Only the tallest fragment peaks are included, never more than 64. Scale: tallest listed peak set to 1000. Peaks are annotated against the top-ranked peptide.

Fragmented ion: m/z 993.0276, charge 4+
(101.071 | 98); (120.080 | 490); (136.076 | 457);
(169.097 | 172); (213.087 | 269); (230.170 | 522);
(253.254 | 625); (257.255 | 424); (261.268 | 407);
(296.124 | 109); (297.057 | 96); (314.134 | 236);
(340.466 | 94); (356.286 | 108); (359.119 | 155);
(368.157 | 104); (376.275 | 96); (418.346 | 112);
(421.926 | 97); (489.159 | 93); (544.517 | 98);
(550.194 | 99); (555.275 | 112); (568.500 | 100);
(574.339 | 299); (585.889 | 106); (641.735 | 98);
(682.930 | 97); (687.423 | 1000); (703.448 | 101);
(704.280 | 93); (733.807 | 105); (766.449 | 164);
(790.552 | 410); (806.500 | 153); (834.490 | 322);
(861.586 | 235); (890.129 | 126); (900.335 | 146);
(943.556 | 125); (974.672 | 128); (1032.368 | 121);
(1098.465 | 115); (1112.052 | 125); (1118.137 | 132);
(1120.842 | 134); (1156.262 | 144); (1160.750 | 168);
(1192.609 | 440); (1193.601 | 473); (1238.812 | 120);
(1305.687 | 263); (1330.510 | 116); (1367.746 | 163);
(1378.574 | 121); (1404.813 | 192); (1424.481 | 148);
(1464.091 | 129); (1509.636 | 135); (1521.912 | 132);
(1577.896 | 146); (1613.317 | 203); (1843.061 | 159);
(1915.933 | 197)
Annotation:
ion	m/z
y1+ +K(+229.16)	376.275
y3+ +GK(+229.16)	790.552
y4+ +A	861.586
y5+ +L	974.672
y6+ +W	1160.750
y8+ +DE	1404.813
b3+ +K(+229.16)SE	574.339
b4+ +L	687.423
b5+ +F	834.490
b8+ +QDD	1192.609
b9+ +L	1305.687
a5+	806.500
PDT-H2O internal	296.124
PDT internal	314.134
QDD internal	359.119
PAVTAD internal	555.275
imm. Q	101.071
imm. F	120.080
imm. Y	136.076
cleaved tag	230.170
Rank 1: K(+229.16)SELFQDDLYPDTAGDTPAVTADEWLAGK(+229.16)K(+229.16)
Assignment confidence: medium
Other contenders: (+229.16)-KSELFQDDLYPDTAGDTPAVTADEWLAGK(+229.16)K(+229.16) (very low)
Protein: Coronin-1B/1C/6 (MGAL_10B050757, A0A8B6EMU2)

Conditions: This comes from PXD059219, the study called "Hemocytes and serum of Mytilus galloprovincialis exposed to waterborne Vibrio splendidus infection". The sample was obtained from Mytilus galloprovincialis. Experimental condition: run type: fraction series; material: hemocytes; tmt mix: 5 control and 5 Vibrio splendidus infected pools; fraction: high pH fraction 5. Proteolytic enzyme: trypsin. Measured on LTQ Orbitrap Elite.